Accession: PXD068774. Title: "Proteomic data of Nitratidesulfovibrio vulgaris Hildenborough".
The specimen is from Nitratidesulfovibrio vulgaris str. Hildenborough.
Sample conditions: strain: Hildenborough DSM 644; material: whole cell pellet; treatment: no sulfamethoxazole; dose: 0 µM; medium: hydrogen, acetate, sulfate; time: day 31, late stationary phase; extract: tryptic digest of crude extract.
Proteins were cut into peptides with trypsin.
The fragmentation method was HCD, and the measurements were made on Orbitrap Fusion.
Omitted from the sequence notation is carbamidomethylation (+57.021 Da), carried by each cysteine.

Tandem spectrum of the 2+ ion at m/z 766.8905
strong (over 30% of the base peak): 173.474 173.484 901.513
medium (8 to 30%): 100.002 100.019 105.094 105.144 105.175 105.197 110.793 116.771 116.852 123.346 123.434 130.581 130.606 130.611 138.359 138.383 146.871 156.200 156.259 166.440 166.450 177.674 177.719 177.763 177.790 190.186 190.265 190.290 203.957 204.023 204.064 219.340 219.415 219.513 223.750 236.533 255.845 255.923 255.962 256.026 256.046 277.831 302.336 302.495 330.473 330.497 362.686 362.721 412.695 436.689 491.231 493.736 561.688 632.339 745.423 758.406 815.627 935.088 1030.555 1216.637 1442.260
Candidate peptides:
1) SAGTWEGVLAVSEAR | probable, 90%
Modified residues: none | Elemental formula: C66H105N19O23 | Precursor mass error: +2.2 ppm | Intensity explained: 13% | Bonds covered: 5 of 14 | From protein: AP endonuclease, family 2 (DVU_0538, Q72EN9) | Measured neutral mass: 1531.766 Da
Peak annotations:
m/z 632.339: y6
m/z 745.423: y7
m/z 901.513: y9
m/z 1030.555: y10
m/z 1216.637: y11